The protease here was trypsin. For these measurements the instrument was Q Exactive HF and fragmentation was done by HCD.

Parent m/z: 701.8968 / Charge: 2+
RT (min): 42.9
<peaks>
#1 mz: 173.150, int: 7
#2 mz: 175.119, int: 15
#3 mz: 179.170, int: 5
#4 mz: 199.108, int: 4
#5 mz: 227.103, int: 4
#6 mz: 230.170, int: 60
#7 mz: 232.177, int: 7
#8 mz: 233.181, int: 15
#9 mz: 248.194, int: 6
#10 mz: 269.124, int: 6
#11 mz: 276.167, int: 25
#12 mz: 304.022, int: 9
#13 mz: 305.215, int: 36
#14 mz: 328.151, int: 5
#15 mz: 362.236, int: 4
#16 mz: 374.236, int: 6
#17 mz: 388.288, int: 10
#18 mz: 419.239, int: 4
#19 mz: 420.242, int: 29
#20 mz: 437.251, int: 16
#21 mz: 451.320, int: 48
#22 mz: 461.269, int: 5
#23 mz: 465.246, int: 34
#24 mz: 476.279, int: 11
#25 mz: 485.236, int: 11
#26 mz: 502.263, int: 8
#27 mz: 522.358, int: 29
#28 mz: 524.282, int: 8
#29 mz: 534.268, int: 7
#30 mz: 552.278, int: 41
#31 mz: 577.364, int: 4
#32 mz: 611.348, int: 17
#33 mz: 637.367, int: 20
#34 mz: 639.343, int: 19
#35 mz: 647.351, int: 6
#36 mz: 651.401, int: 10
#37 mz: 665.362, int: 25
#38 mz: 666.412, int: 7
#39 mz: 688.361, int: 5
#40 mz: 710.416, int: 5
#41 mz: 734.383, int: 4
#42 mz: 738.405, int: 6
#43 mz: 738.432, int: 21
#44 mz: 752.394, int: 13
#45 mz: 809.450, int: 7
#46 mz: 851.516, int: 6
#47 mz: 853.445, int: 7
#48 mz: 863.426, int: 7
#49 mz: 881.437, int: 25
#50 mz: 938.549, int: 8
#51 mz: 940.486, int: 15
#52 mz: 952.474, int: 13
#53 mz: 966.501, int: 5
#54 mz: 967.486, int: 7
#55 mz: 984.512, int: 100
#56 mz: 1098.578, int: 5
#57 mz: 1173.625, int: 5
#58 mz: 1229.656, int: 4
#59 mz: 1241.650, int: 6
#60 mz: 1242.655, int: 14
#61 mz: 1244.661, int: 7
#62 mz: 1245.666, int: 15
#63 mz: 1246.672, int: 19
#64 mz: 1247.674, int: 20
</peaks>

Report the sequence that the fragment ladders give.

The precursor sits at m/z 701.8968 with charge 2+, so the neutral mass is 1401.779 Da.

Take water plus a proton (19.018) as the start and read the y series from the C-terminus:
y1 451.320: +432.302 = K(+304.21)
y2 522.358: +71.038 = A
y3 651.401: +129.043 = E
y4 738.432: +87.031 = S
y5 851.516: +113.084 = L/I
y6 938.549: +87.033 = S
From the last y ion to the intact peptide (MH+): 464.24 = C(+57.02) with the terminal +304.21

b-ion series, N-terminus onward, starting at 1.007 (a proton):
b1 465.246: +464.239 = C(+57.02) with the terminal +304.21
b2 552.278: +87.032 = S
b3 665.362: +113.084 = L/I
b4 752.394: +87.032 = S
b5 881.437: +129.043 = E
b6 952.474: +71.037 = A
Last b ion to MH+ minus water: 432.30 = K(+304.21)

Peptide: [TMTpro]-C[Carbamidomethyl]SISEAK[TMTpro] | calculated mass: 1401.778 Da. Caveat: nothing in these steps tells L from I.

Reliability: 0.99
Annotated peaks: 451.320 [y1] | 552.278 [b2] | 305.215 [intact tag] | 465.246 [b1] | 522.358 [y2] | 881.437 [b5] | 665.362 [b3] | 738.432 [y4] | 637.367 [a3] | 437.251 [a1] | 752.394 [b4] | 952.474 [b6] | 651.401 [y3] | 524.282 [a2] | 938.549 [y6] | 863.426 [b5-18] | 534.268 [b2-18] | 853.445 [a5] | 851.516 [y5] | 647.351 [b3-18] | 461.269 [y6-17^2] | 734.383 [b4-18]